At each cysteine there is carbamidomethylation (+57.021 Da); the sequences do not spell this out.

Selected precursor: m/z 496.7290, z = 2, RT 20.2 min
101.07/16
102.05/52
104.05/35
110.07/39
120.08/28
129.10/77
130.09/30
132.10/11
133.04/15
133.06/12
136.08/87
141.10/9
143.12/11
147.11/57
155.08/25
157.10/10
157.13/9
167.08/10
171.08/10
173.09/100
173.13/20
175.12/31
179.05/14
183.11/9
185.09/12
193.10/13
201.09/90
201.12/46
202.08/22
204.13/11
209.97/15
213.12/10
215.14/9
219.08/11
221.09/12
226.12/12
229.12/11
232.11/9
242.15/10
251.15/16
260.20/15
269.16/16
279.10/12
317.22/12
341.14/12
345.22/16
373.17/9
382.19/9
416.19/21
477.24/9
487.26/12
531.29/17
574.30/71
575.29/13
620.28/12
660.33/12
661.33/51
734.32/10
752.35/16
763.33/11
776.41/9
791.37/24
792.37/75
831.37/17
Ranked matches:
1) AEMSPCGLK (0.99)
PTMs: only the fixed ones; Calculated monoisotopic mass: 991.4467 Da; Precursor mass error: -3.3 ppm; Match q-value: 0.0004; Source protein: Apoptosis inhibitor 5-like (LOC116306819, A0A6P8J5X7); Termini: one end was not made by the enzyme; Order not fixed by the main ion series: A1-E2
Marked peaks:
102.05: E immonium
104.05: M immonium
129.10: y1-H2O
130.09: y1-NH3
133.04: C(cam) immonium
147.11: y1
173.09: a2
201.09: b2
260.20: y2
317.22: y3
477.24: y4
574.30: y5
661.33: y6
792.37: y7

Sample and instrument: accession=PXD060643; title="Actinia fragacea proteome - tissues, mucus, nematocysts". Taxonomy: Actinia fragacea. Sample conditions: extract: SDT buffer protein extract, trypsin digest. Enzymatic digestion was performed using trypsin. MS instrument: Q Exactive HF | fragmentation: HCD.